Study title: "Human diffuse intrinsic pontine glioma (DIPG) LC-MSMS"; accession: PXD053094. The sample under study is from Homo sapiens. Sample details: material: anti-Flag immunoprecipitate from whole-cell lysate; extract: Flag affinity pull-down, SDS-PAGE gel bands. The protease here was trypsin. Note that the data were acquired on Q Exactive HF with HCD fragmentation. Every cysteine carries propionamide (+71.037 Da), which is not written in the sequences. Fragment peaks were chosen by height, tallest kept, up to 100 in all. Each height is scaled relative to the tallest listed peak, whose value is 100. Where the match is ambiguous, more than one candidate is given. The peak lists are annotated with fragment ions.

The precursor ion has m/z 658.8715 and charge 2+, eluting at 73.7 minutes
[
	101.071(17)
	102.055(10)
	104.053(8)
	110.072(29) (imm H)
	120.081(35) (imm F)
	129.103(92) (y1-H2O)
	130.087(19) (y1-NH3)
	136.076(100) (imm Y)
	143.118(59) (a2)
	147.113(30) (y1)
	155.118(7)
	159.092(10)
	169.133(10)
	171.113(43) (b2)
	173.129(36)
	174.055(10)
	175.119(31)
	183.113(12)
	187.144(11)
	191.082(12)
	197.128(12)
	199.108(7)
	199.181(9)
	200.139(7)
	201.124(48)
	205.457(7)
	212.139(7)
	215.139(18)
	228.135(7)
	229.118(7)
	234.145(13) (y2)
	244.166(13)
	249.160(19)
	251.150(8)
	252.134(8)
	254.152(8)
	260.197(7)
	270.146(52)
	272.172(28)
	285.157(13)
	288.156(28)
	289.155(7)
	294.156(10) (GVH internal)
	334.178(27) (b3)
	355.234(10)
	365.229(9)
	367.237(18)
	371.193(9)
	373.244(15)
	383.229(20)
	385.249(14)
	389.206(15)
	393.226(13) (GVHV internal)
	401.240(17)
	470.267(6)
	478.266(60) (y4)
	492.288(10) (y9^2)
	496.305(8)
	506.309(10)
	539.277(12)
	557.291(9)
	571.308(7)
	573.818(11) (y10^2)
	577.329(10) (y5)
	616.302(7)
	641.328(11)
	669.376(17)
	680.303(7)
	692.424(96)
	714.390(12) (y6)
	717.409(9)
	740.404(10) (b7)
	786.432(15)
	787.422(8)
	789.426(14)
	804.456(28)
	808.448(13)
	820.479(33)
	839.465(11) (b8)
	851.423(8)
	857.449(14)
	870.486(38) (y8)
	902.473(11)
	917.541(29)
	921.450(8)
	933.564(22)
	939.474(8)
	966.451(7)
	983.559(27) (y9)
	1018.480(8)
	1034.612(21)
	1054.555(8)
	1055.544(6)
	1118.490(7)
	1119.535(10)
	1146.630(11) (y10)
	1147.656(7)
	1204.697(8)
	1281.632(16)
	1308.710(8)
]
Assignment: AVYIGVHVPFSK
Confidence: 0.99
Next best: none
PTMs: none
Elemental formula: C64H97N15O15
Bond coverage: 8 of 11
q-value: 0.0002
Protein match: Sodium bicarbonate cotransporter 3 (SLC4A7, Q9Y6M7)
Location: 42-53
Taxon: Homo sapiens